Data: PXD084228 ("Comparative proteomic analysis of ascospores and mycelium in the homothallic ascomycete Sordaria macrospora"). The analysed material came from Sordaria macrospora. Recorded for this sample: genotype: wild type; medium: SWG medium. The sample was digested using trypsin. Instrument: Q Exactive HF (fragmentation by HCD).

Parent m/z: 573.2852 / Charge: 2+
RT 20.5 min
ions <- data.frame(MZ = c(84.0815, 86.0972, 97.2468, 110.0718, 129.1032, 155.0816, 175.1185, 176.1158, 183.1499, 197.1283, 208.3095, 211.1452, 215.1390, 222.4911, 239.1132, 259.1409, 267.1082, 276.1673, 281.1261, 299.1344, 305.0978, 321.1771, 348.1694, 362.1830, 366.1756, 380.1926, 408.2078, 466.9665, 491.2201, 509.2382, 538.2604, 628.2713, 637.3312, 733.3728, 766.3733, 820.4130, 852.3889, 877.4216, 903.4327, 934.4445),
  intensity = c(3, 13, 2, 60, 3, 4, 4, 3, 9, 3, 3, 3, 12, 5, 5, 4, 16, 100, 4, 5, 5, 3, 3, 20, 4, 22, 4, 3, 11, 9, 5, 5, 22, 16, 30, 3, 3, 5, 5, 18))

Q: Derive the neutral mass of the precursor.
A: From (m/z − 1.00728) × 2 we get 1144.556 Da.

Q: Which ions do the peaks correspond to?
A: 175.12 y1; 276.17 y2; 538.26 y4; 637.33 y5; 766.37 y6; 903.43 y7; 380.19 b3; 509.24 b4; 259.14 y2-17; 362.18 b3-18; 491.22 b4-18; 852.39 b7-18; 215.14 a2; 239.11 int HE-28; 267.11 int HE; 348.17 int HEV-18; 366.18 int HEV; 86.10 Imm-L/I; 110.07 Imm-H

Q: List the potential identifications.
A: ELHEVFDTR
Estimated probability: 99%

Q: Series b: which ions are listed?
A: b3 and b4.

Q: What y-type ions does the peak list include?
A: y1, y2, y4, y5, y6 and y7.

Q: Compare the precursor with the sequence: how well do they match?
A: m/z (calc) = 573.2829; error = +4.0 ppm.

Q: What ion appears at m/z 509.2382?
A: m/z 509.2382 is b4: the first 4 residues (ELHE), charge 1+.